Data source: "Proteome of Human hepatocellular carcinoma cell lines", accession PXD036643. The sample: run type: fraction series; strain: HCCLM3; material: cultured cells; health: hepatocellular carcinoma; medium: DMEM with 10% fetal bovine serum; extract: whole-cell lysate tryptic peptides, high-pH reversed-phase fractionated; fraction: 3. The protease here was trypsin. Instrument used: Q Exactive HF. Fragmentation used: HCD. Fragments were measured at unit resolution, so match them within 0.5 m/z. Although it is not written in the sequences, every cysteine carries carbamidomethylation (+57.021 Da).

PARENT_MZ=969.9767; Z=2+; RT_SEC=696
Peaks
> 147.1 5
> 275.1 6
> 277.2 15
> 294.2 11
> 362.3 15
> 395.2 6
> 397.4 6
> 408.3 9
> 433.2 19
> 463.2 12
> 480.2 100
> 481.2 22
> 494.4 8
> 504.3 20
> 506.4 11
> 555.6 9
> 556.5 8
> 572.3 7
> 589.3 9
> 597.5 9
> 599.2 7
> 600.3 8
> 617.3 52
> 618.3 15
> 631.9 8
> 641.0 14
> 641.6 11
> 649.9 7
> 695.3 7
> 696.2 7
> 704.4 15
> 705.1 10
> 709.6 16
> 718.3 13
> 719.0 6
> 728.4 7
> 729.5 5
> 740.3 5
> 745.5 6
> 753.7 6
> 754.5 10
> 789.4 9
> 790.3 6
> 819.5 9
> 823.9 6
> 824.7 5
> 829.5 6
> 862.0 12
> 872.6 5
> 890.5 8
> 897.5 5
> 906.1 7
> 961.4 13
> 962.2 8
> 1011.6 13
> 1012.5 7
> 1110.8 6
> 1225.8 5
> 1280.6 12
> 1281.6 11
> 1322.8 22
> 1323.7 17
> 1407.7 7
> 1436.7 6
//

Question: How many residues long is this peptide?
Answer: The peptide has 19 residues.

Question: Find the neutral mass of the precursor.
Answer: 1937.939 Da, where the mass equals 2 times (m/z − 1.00728).

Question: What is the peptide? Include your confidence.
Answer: HRADHPPAEVTSHAASGAK 0.99

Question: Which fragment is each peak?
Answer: y1 +K at 147.1, y3 +GA at 275.1, y4 +S at 362.3, y5 +A at 433.2, y6 +A at 504.3, y8 +SH at 728.4, y9 +T at 829.5, y13 at 1225.8, y14 +P at 1322.8, b2 +HR at 294.2, b4 +AD at 480.2, b5 +H at 617.3, b9 at 1011.6, b9(2+) at 506.4, b13(2+) at 718.3, b15(2+) +AA at 789.4, b2-NH3 at 277.2, b4-NH3 at 463.2, b5-H2O at 599.2, b5-NH3 at 600.3, b6-H2O at 696.2, b12-H2O at 1280.6, a5 at 589.3, a13 at 1407.7, b4 M+1 at 481.2, b5 M+1 at 618.3, b9 M+1 at 1012.5, y14 M+1 at 1323.7

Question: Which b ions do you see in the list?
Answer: b2, b4, b5, b9, b13 and b15.

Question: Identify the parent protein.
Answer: LIM domain and actin-binding protein 1 (LIMA1, Q9UHB6), residues 99 to 117.